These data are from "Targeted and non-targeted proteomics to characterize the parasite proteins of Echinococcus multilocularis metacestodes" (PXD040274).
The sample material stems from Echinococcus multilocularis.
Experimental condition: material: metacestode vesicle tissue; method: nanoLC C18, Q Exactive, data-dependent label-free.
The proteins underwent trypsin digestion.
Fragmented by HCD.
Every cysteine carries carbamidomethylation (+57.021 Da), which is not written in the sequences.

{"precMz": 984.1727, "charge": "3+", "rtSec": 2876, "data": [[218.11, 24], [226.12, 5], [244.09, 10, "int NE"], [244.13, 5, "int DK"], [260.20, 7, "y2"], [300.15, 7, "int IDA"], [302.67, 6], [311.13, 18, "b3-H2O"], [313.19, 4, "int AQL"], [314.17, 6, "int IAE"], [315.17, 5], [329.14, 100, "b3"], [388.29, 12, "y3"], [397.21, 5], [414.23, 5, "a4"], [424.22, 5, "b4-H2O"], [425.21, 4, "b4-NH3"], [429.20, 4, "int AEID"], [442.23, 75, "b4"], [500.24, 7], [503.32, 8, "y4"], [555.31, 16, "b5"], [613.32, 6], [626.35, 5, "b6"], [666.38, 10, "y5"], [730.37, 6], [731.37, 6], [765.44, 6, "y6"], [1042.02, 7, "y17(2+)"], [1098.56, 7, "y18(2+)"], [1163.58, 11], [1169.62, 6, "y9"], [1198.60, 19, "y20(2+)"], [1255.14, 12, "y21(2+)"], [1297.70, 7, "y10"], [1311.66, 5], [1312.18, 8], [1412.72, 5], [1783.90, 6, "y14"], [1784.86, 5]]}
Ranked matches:
1. [Acetyl]-SAQLIAEIDALNEQDKFQEVYDKLK, high
Calculated mass: 2949.4971 Da | Precursor error: -0.3 ppm | Explained intensity: 78% | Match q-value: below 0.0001 | Protein match: Regulator of microtubule dynamics protein 1 (EmuJ_000907600, A0A068Y9G2) | Organism: Echinococcus multilocularis | Measured neutral mass: 2949.496 Da